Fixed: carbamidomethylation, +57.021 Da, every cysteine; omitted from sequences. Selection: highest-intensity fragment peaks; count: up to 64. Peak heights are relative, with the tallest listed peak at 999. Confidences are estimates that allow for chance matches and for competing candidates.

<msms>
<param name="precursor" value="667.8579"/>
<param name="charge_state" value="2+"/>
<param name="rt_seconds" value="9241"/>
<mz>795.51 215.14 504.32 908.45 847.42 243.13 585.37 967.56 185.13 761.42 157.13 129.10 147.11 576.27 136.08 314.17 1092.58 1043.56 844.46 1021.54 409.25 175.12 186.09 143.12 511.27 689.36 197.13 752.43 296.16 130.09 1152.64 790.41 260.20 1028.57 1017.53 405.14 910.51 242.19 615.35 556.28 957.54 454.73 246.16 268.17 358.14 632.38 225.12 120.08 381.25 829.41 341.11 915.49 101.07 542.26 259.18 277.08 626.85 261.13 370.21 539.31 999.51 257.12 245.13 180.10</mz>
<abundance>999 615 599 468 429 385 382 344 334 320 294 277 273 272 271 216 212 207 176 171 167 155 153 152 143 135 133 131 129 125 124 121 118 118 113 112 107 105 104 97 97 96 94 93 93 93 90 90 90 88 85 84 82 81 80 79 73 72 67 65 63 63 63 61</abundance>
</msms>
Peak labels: y1 +K 147.11, y2 +I 260.20, y4 +PF 504.32, y5 +Q 632.38, y6 +E 761.42, y7 +M(ox) 908.45, y7++ 454.73, y8 +L 1021.54, y8++ 511.27, y9 +A 1092.58, b2 +EL 243.13, b3 +A 314.17, y1-H2O 129.10, y1-NH3 130.09, y2-H2O 242.19, y5-NH3 615.35, y7-CH4SO 844.46, y8-CH4SO 957.54, y9-CH4SO 1028.57, b2-H2O 225.12, b3-H2O 296.16, b4-H2O 409.25, b5-H2O 556.28, a2 215.14, internal-M(ox)EQ 405.14, Imm-Q 101.07, Imm-F 120.08
Ranking:
1. ELALM(ox)EQPFIK - 0.99
Modifications: oxidation on M5; Molecular formula: C61H99N13O18S; Monoisotopic mass: 1333.6952 Da; Mass error: +4.5 ppm; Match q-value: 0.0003; Residues the ladder does not order: E1-L2, P8-F9

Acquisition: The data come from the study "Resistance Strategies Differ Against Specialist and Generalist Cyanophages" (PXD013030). Proteins extracted in 2% SDC with sonication, reduced, alkylated and digested twice with trypsin, desalted on C18 tips; label-free reverse-phase nanoLC (180 min gradient) on a Q Exactive Plus, positive mode, top-10 HCD. The sample: organism: Synechococcus; treatment: cyanophage infection. The proteins were cleaved with trypsin. Fragment ions were generated by HCD.